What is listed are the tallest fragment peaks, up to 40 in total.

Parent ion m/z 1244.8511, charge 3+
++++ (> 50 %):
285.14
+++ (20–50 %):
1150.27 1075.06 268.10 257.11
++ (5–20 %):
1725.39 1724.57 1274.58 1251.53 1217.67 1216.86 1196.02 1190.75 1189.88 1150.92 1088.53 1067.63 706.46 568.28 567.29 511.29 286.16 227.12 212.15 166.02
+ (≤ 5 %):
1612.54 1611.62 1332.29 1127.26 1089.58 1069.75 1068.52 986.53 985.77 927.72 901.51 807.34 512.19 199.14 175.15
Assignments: 175.15 (y1), 257.11 (a2), 268.10 (b2-NH3), 285.14 (b2), 511.29 (b4), 512.19 (b4 isotope), 567.29 (y5), 568.28 (y5 isotope), 901.51 (b23+++), 1088.53 (y10), 1089.58 (y10 isotope), 1150.27 (y30+++), 1189.88 (y31-H2O+++), 1196.02 (y31+++), 1216.86 (y21++), 1251.53 (y11), 1274.58 (y22++), 1332.29 (y23++), 1611.62 (y28++), 1724.57 (y30++)
Assignment: FHPEPYGLEDDQ(+0.98)RSMGYDDLDYGMMSDYGTAR 0.60; FHPEPYGLEDDQRSMGYDDLDYGMMSDYGTAR isolated at M+1 0.15; other 0.25
Neutral mass: 3731.531 Da

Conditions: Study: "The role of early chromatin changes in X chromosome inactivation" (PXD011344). This sample is of Mus musculus origin. Digestion enzyme: trypsin. Peptides were fragmented with HCD and the spectra were recorded on Orbitrap Fusion. MS2 resolution: low (0.5 m/z tolerance).